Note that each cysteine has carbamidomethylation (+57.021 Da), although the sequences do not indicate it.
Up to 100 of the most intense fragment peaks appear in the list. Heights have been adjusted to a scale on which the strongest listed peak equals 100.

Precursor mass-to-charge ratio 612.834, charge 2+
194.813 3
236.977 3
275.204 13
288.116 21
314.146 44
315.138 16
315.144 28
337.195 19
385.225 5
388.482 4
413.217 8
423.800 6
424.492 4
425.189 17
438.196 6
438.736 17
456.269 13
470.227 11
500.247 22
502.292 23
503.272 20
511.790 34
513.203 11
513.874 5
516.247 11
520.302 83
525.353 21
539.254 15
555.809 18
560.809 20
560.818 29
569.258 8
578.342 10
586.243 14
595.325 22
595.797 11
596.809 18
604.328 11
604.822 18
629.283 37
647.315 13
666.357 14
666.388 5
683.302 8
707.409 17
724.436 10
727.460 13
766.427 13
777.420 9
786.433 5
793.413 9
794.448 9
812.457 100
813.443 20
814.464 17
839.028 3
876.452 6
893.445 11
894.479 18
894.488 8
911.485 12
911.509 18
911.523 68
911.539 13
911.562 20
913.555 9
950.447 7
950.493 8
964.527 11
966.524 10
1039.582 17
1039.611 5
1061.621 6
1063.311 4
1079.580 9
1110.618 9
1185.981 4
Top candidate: NAQVSEAIHKK
Probability correct: 0.99
Modifications: none | Molecular formula: C52H89N17O17 | Calculated monoisotopic mass: 1223.6622 Da | Backbone bonds with an ion: 8 of 10 | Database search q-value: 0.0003 | Source protein: Band 7 domain-containing protein (NEF87_004764, A0ABY6I1A3) | Species: Candidatus Lokiarchaeum | Residues whose order the peaks leave open: I8-H9
Fragment annotation:
y2+	275.204
internal SEA	288.116
b3+	314.146
b4+	413.217
y8++	456.269
b5+	500.247
y9-NH3++	511.790
y9++	520.302
y4+	525.353
y10++	555.809
prec-NH3++	604.328
b6+	629.283
b7-NH3+	683.302
y6-H2O+	707.409
y7-H2O+	794.448
y7+	812.457
y8-NH3+	894.488
y8+	911.523
b9+	950.447
y9+	1039.582
y10+	1110.618

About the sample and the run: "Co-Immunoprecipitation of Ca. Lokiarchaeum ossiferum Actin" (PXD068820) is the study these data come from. This one is from Candidatus Lokiarchaeum ossiferum. Recorded for this sample: material: formaldehyde-crosslinked cell lysate; treatment: anti-Lokiactin antibody pull-down; extract: immunoprecipitation, on-bead digest. Proteolysis was carried out with trypsin. What were the spectra measured on? timsTOF HT.